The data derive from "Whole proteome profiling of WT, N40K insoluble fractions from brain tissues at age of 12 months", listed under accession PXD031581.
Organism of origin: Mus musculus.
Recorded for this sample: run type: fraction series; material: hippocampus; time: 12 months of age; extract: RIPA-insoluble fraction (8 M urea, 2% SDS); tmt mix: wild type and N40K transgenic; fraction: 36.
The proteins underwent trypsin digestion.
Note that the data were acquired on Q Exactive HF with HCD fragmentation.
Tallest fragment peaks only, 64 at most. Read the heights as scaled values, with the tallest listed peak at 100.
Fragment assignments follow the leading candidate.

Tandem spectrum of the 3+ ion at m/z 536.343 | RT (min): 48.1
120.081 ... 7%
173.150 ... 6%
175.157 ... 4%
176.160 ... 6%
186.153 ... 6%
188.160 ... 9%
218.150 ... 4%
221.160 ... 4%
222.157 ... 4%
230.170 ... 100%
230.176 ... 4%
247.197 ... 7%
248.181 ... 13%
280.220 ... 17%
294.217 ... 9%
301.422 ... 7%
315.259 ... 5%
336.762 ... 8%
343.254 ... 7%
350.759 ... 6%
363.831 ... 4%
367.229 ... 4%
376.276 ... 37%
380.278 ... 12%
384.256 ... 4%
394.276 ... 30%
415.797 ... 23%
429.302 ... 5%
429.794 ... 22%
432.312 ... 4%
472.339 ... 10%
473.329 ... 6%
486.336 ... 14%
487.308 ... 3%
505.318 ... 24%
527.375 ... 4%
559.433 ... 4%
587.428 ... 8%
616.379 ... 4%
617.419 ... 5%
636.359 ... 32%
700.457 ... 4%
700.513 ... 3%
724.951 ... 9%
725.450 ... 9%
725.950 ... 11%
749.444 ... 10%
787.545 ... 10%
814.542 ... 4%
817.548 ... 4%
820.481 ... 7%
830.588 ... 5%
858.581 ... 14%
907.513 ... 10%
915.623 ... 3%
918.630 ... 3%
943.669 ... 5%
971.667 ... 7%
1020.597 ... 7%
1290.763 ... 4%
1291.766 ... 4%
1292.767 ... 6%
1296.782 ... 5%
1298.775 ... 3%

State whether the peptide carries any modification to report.
Yes, it has a TMT 6/10/11-plex tag on the N-terminus, a TMT 6/10/11-plex tag on K1 and a TMT 6/10/11-plex tag on K8.

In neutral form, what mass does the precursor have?
That works out to 1606.007 Da: (m/z − 1.00728) × 3.

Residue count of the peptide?
8 residues long.

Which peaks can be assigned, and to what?
230.170 is tag ion, 294.217 is b1²⁺, 350.759 is b2²⁺, 376.276 is y1, 394.276 is b3²⁺, 429.794 is b4²⁺, 486.336 is b5²⁺, 487.308 is y2-H2O, 505.318 is y2, 559.433 is a1, 587.428 is b1, 616.379 is b7²⁺, 636.359 is y3, 700.513 is b2, 749.444 is y4, 787.545 is b3, 820.481 is y5, 830.588 is a4, 858.581 is b4, 907.513 is y6, 943.669 is a5, 971.667 is b5, 1020.597 is y7

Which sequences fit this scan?
(tmt)-K(tmt)LSAIMEK(tmt)
Posterior probability: 0.99